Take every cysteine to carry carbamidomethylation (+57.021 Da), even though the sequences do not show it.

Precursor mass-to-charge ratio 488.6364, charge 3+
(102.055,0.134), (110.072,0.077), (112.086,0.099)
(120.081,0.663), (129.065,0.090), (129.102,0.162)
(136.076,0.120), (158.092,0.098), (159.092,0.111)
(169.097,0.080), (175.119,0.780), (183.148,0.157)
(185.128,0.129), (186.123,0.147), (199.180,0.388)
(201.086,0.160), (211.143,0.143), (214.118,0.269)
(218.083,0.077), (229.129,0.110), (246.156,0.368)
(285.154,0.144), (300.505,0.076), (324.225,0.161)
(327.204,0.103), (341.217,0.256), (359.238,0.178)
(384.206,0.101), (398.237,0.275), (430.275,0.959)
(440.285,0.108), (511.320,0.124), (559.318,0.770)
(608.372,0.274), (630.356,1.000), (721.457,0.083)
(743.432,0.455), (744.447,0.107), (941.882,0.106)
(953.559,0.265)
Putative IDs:
* LLNVAPLLAEAIAR (near certain)
Formula: C67H118N18O18
Intensity explained: 83%
Cleavages seen: 11 of 13
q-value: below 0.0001
Protein's organism: Phaeodactylum tricornutum
Observed mass: 1462.887 Da
Order not shown by the fragments: L1-N3
Identified fragments:
ion	m/z
immonium E	102.055
immonium R-NH3	112.086
y1-NH3	158.092
int AP	169.097
y1	175.119
int PL-CO	183.148
int LA	185.128
int NV-CO	186.123
a2	199.180
int AE	201.086
int PL	211.143
int NV	214.118
y2-NH3	229.129
y2	246.156
int NVA	285.154
int PLL	324.225
int LNV	327.204
b3	341.217
y3	359.238
int LNVA	398.237
y4	430.275
b4	440.285
b5	511.320
y5	559.318
b6	608.372
y6	630.356
b7	721.457
y7	743.432
y9	953.559

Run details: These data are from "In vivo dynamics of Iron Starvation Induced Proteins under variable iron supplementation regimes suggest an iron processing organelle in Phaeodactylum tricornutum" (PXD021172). The specimen is from Phaeodactylum tricornutum. Sample conditions: material: cells. The protease used was trypsin. Note that the instrument was Q Exactive Plus.